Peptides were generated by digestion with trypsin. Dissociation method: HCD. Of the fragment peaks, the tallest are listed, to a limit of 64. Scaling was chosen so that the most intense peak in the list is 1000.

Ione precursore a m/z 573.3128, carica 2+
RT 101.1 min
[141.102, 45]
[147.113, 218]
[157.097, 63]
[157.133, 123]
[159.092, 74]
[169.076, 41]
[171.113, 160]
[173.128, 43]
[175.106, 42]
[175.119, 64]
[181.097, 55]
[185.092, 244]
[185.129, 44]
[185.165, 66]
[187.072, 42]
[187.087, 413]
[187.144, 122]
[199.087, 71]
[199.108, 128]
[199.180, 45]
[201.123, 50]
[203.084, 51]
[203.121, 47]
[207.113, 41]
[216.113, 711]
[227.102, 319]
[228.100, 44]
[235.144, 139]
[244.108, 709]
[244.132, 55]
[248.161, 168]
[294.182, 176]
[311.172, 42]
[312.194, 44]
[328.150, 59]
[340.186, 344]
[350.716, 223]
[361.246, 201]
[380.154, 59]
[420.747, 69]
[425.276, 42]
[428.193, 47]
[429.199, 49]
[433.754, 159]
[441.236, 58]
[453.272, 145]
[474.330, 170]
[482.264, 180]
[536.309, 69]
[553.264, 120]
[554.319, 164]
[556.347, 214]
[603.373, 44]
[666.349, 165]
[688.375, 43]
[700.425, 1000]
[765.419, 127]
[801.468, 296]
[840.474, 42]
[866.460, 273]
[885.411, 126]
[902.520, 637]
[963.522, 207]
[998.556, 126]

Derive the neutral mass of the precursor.
1144.611 Da, calculated as (m/z − 1.00728) × 2.

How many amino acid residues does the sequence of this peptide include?
Peptide length = 10 residues.

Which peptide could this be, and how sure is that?
GWTTPEILTK (prob. 99%)

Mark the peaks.
y1 (147.113), imm W (159.092), internal-TP-CO (171.113), internal-TP-H2O (181.097), internal-TP (199.108), a2 (216.113), internal-PE (227.102), b2 (244.108), y2 (248.161), internal-TPE (328.150), internal-PEI (340.186), y6²⁺ (350.716), y3 (361.246), b4-H2O (428.193), internal-TTPE (429.199), internal-TPEI (441.236), internal-PEIL (453.272), y4 (474.330), internal-PEILT (554.319), y5 (603.373), y6 (700.425), y7 (801.468), y8 (902.520)

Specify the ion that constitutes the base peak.
m/z: 700.425 | Ion: y6 | Description: the last 6 residues (PEILTK), charge 1+

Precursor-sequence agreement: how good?
The calculated m/z comes out at 573.3137, for an error of -1.6 ppm.